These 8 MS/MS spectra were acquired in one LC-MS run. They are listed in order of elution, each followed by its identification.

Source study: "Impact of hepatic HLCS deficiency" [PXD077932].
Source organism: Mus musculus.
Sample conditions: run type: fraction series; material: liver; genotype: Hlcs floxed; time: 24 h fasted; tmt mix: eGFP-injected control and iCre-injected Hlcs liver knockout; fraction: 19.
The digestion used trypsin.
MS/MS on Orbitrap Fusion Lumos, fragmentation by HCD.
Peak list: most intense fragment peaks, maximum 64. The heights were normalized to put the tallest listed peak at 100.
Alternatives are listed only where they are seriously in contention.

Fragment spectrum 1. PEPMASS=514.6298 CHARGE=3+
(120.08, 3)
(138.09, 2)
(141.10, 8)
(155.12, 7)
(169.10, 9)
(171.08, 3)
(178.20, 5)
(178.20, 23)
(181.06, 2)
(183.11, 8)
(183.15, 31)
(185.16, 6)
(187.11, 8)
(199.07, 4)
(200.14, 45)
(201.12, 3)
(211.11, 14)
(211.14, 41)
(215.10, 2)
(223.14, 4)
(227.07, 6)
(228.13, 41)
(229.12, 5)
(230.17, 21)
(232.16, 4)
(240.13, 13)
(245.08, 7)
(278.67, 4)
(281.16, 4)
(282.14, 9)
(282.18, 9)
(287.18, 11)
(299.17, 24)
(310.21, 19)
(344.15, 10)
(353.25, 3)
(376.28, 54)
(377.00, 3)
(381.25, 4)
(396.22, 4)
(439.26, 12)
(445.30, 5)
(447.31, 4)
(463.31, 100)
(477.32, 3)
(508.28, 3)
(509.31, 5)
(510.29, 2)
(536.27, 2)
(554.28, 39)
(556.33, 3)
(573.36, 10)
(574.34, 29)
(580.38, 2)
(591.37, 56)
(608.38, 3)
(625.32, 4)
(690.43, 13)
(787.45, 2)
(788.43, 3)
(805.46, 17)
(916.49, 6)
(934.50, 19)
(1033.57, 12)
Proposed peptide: NLAPLVEDVQSK(+229.16)
Match probability: 99%
Elemental formula: C65[13C]4H117N16[15N]O22 | Calculated monoisotopic mass: 1540.8664 Da | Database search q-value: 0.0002 | Protein's organism: Mus musculus
Assignments:
mz,ion
463.31,y2+
591.37,y3+
376.28,y1+
200.14,a2+
211.14,int PL
228.13,b2+
554.28,int PLVED
183.15,int PL-CO
574.34,y3-NH3+
299.17,b3+
230.17,whole tag
310.21,int PLV
934.50,y6+
805.46,y5+
211.11,b2-NH3+
690.43,y4+
439.26,int PLVE
1033.57,y7+
287.18,y3-H2O++
573.36,y3-H2O+
344.15,int VED
282.18,int LAP
282.14,b3-NH3+
169.10,int AP
187.11,int DV-CO
141.10,int AP-CO
245.08,int ED
916.49,y6-H2O+
227.07,int ED-H2O
509.31,b5+
229.12,int VE
445.30,y2-H2O+
281.16,b3-H2O+
381.25,int APLV
232.16,y2++
396.22,b4+
608.38,b6+
788.43,y5-NH3+
201.12,int VE-CO
215.10,int DV
787.45,y5-H2O+
580.38,a6+

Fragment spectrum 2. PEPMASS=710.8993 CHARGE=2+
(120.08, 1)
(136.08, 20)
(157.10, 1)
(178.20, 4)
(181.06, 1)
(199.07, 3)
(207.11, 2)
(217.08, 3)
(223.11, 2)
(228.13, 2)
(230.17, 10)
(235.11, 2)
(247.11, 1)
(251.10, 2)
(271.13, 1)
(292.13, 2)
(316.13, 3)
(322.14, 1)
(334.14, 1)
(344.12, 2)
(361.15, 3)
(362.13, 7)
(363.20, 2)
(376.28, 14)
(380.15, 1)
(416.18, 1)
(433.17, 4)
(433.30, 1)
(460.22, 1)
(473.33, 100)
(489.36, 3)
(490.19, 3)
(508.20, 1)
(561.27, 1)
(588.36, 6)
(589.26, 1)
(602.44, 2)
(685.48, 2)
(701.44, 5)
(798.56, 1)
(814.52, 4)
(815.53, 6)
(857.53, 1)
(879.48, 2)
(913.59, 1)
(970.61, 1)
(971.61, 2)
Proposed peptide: ESYAGVILDPK(+229.16)
Match probability: 99%
Elemental formula: C62[13C]4H106N13[15N]O20 | Calculated monoisotopic mass: 1419.7812 Da | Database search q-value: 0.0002 | Protein's organism: Mus musculus
Assignments:
mz,ion
473.33,y2+
136.08,imm Y
376.28,y1+
230.17,whole tag
362.13,b3-H2O+
588.36,y3+
701.44,y4+
814.52,y5+
433.17,b4-H2O+
490.19,b5-H2O+
217.08,b2+
199.07,b2-H2O+
292.13,int YAG
235.11,int YA
228.13,int AGV
223.11,int SY-CO
251.10,int SY
207.11,int YA-CO
589.26,b6-H2O+
380.15,b3+
913.59,y6+
322.14,int SYA
508.20,b5+
970.61,y7+
157.10,int GV

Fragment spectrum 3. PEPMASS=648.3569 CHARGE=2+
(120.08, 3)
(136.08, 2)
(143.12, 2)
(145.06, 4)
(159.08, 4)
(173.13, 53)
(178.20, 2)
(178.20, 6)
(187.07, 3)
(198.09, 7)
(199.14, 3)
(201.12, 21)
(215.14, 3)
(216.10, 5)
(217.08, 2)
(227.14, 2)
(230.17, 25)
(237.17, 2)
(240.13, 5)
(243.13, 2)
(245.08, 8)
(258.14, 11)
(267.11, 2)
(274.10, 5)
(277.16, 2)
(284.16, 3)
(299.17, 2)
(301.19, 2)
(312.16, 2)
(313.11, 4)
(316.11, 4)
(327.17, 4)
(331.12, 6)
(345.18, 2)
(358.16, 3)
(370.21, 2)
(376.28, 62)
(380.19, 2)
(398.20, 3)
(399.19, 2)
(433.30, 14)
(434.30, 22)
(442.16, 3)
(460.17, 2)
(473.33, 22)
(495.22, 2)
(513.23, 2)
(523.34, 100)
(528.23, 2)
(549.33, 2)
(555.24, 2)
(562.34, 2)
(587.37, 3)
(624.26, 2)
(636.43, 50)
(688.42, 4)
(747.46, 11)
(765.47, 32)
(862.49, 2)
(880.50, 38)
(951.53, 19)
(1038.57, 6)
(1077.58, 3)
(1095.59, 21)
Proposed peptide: SLGSADELFK(+229.16)
Match probability: 99%
Elemental formula: C55[13C]4H95N12[15N]O19 | Calculated monoisotopic mass: 1294.6972 Da | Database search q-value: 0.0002 | Protein's organism: Mus musculus
Assignments:
mz,ion
523.34,y2+
376.28,y1+
173.13,a2+
636.43,y3+
880.50,y5+
765.47,y4+
230.17,whole tag
201.12,b2+
1095.59,y8+
951.53,y6+
747.46,y4-H2O+
258.14,b3+
245.08,int DE
198.09,int GSA-H2O
331.12,int GSAD
1038.57,y7+
216.10,int GSA
240.13,b3-H2O+
274.10,int SAD
145.06,int GS
327.17,b4-H2O+
159.08,int SA
316.11,int ADE
398.20,b5-H2O+
1077.58,y8-H2O+
187.07,int AD
358.16,int DEL
215.14,int EL-CO
120.08,imm F
217.08,int DE-CO
243.13,int EL
513.23,b6-H2O+
862.49,y5-H2O+
345.18,b4+

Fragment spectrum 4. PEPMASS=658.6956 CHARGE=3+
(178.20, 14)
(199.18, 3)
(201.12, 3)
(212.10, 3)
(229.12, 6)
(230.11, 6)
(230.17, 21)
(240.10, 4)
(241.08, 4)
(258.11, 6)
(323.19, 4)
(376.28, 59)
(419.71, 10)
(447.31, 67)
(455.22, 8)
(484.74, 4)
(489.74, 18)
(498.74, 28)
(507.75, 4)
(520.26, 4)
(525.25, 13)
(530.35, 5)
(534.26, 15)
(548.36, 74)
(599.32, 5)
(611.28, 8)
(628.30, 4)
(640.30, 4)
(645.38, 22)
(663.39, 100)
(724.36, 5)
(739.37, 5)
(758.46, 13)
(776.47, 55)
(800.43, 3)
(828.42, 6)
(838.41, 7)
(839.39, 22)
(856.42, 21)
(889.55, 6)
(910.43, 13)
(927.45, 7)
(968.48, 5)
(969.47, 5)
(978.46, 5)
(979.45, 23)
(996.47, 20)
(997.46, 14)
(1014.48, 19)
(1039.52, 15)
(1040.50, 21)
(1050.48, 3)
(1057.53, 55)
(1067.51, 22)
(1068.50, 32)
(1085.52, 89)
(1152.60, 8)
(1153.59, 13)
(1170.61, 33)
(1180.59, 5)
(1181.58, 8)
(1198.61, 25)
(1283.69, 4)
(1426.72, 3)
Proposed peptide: QEVDRLDASAILDTAK(+229.16)
Match probability: 99%
Elemental formula: C81[13C]4H145N22[15N]O30 | Calculated monoisotopic mass: 1973.0632 Da | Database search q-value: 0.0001 | Protein's organism: Mus musculus
Assignments:
mz,ion
663.39,y4+
1085.52,b10+
548.36,y3+
447.31,y2+
376.28,y1+
776.47,y5+
1057.53,a10+
1170.61,a11+
1068.50,b10-NH3+
498.74,b9-H2O++
1198.61,b11+
1067.51,b10-H2O+
839.39,b7-NH3+
645.38,y4-H2O+
856.42,b7+
230.17,whole tag
996.47,b9-H2O+
1014.48,b9+
534.26,b10-H2O++
997.46,b9-NH3+
910.43,b8-NH3+
758.46,y5-H2O+
419.71,b7-H2O++
1181.58,b11-NH3+
611.28,b5-NH3+
455.22,b8-H2O++
927.45,b8+
838.41,b7-H2O+
229.12,int EV
230.11,a2+
889.55,y6+
258.11,b2+
828.42,a7+
1180.59,b11-H2O+
530.35,y3-H2O+
724.36,b6-NH3+
323.19,y4-H2O++
240.10,b2-H2O+
241.08,b2-NH3+
507.75,b9++
628.30,b5+
1426.72,b13+
201.12,int EV-CO

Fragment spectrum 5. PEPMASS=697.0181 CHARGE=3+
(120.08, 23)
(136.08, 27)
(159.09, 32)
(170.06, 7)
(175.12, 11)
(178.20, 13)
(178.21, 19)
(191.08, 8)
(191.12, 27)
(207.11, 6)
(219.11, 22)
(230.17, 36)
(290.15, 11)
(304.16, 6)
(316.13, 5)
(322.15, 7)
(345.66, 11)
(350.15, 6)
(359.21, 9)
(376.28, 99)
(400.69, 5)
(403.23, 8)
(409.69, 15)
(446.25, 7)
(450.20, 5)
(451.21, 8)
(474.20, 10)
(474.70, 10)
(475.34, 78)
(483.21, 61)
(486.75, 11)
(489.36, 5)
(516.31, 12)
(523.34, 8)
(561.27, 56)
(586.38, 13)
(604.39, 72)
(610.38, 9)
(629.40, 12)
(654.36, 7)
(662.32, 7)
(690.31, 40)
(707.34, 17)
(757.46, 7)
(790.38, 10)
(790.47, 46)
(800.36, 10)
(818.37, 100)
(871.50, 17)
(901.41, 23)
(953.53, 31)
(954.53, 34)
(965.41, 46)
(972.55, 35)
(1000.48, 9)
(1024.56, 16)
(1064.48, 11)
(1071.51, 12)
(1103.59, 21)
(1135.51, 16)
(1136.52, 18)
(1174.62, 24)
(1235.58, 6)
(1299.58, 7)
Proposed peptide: (+229.16)-ESDEQM(+15.99)VAYWEVK(+229.16) as its M+1 isotope
Match probability: 99%
Elemental formula: C87[13C]8H144N18[15N]2O30S | Calculated monoisotopic mass: 2087.0287 Da | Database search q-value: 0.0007 | Protein's organism: Mus musculus
Assignments:
mz,ion
818.37,b5+
376.28,y1+
475.34,y2+
604.39,y3+
561.27,b3+
965.41,b6+
790.47,y4+
690.31,b4+
230.17,whole tag
954.53,y5+ isotope
159.09,imm W
953.53,y5+
136.08,imm Y
901.41,b6-CH4SO+
1136.52,b8+ isotope
1135.51,b8+
1024.56,y6+
586.38,y3-H2O+
1071.51,b8-CH4SO+
1064.48,b7+
800.36,b5-H2O+
790.38,a5+
1000.48,b7-CH4SO+
359.21,b1+
662.32,a4+
446.25,b2+
322.15,int YW-CO
350.15,int YW
316.13,int WE

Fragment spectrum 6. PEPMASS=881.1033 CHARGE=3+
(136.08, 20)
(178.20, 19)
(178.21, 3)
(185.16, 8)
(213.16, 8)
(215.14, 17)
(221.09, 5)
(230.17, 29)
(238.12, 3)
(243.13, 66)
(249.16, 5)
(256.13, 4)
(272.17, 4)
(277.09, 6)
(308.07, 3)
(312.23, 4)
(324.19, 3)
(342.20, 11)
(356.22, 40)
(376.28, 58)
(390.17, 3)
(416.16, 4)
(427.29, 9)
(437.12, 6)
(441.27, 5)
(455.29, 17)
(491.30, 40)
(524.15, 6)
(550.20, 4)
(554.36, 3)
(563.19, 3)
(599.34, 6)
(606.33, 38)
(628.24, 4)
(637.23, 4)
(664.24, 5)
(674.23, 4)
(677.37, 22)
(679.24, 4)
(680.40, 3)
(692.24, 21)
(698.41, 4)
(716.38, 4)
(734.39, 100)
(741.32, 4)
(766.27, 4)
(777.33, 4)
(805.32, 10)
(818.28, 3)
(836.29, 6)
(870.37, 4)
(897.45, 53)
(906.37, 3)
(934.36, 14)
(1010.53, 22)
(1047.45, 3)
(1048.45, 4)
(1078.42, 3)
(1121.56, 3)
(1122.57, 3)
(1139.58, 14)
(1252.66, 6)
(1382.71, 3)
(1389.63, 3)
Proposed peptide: LELVVGSPASC(+57.02)M(+15.99)ELELYGADDK(+229.16)
Match probability: 95%
Elemental formula: C111[13C]4H186N25[15N]O40S2 | Calculated monoisotopic mass: 2640.2866 Da | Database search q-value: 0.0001 | Protein's organism: Mus musculus
Assignments:
mz,ion
734.39,y5+
243.13,b2+
376.28,y1+
897.45,y6+
356.22,b3+
491.30,y2+
606.33,y3+
230.17,whole tag
677.37,y4+
1010.53,y7+
692.24,int PASC(+57.02)M(+15.99)E
136.08,imm Y
215.14,a2+
455.29,b4+
1139.58,y8+
342.20,int ELV
427.29,a4+
185.16,int LV-CO
213.16,int LV
524.15,int SC(+57.02)M(+15.99)E
1252.66,y9+
277.09,int M(+15.99)E
437.12,int C(+57.02)M(+15.99)E
221.09,int YG
441.27,int ELVV
698.41,b7+
550.20,int C(+57.02)M(+15.99)EL
716.38,y5-H2O+
256.13,int SPA
416.16,int PASC(+57.02)
312.23,int LVV
563.19,int PASC(+57.02)M(+15.99)
308.07,int C(+57.02)M(+15.99)
238.12,int SPA-H2O
1389.63,b13+
390.17,int M(+15.99)EL
1122.57,y8-H2O+ isotope
1121.56,y8-H2O+
324.19,int ELV-H2O
554.36,b5+
680.40,b7-H2O+

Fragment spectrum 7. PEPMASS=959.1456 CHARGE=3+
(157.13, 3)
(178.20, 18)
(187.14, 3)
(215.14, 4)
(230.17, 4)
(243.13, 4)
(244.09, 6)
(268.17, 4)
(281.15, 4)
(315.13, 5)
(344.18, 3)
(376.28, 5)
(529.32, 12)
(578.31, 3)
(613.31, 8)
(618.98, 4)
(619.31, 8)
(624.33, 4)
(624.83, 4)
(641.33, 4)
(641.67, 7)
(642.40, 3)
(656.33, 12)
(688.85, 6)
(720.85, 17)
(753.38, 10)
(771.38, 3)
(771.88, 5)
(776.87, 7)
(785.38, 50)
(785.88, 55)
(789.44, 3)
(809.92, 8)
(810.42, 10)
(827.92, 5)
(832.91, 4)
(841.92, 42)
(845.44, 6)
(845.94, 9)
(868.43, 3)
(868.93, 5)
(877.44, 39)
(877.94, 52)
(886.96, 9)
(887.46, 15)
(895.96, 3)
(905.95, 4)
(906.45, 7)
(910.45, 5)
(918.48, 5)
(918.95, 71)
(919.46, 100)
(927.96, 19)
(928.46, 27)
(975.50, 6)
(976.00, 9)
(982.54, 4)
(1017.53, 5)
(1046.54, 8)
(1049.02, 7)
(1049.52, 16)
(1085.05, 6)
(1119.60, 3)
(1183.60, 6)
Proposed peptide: (+229.16)-LADLM(+15.99)EQHQEELATIEALDAGAVY
Match probability: 99%
Elemental formula: C122[13C]4H200N29[15N]O44S | Calculated monoisotopic mass: 2874.4160 Da | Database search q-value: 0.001 | Protein's organism: Mus musculus
Assignments:
mz,ion
919.46,b14-H2O++ isotope
918.95,b14-H2O++
785.88,b11++ isotope
877.94,b13++ isotope
785.38,b11++
841.92,b12++
877.44,b13++
928.46,b14++ isotope
927.96,b14++
720.85,b10++
1049.52,b16++ isotope
656.33,b9++
529.32,b3+
976.00,b15-H2O++ isotope
1046.54,b7+
1049.02,b16++
906.45,y17-H2O++
776.87,b11-NH3++
1183.60,b8+
975.50,b15-H2O++
244.09,int DAG
315.13,int DAGA
868.93,b13-NH3++
918.48,b6+
982.54,b7-CH4SO+
215.14,int TI
230.17,whole tag
243.13,int EL
281.15,y2+
832.91,b12-H2O++
642.40,b4+
187.14,int TI-CO
789.44,b5+
1119.60,b8-CH4SO+
344.18,int TIE
868.43,b13-H2O++

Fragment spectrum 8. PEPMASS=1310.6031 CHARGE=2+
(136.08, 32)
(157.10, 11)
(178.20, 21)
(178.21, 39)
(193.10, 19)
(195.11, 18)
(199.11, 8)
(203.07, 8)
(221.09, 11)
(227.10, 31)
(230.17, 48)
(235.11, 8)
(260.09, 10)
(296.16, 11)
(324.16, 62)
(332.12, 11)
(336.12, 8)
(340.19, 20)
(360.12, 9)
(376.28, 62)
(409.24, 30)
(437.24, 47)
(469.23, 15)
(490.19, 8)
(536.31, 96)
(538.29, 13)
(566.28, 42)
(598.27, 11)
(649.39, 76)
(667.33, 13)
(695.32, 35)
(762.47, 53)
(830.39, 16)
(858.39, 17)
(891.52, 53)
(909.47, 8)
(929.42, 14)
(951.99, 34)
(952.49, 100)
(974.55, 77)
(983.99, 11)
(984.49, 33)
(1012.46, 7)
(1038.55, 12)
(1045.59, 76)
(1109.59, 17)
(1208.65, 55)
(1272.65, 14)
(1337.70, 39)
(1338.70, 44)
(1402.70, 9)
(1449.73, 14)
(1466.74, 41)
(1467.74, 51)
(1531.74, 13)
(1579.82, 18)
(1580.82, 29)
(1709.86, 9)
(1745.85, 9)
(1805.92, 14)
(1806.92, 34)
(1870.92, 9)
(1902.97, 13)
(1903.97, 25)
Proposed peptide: GYGDSSSPPEIEEYAM(+15.99)ELLC(+57.02)K(+229.16)
Match probability: 99%
Elemental formula: C110[13C]4H175N24[15N]O41S2 | Calculated monoisotopic mass: 2619.1923 Da | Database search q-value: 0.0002 | Protein's organism: Mus musculus
Assignments:
mz,ion
536.31,y2+
974.55,y6-CH4SO+
1045.59,y7-CH4SO+
649.39,y3+
324.16,int PPE
376.28,y1+
1208.65,y8-CH4SO+
762.47,y4+
891.52,y5+
1467.74,y10-CH4SO+ isotope
230.17,whole tag
437.24,int PPEI
1338.70,y9-CH4SO+ isotope
566.28,int PPEIE
1466.74,y10-CH4SO+
1337.70,y9-CH4SO+
695.32,int PPEIEE
951.99,y14-CH4SO++
136.08,imm Y
1580.82,y11-CH4SO+ isotope
1903.97,y14-CH4SO+ isotope
340.19,int PEI
193.10,a2+
1579.82,y11-CH4SO+
1109.59,y7+
469.23,int PEIE
1805.92,y13-CH4SO+
1272.65,y8+
1902.97,y14-CH4SO+
1038.55,y6+
598.27,int PEIEE
221.09,b2+
983.99,y14++
260.09,int GDS
336.12,int YGD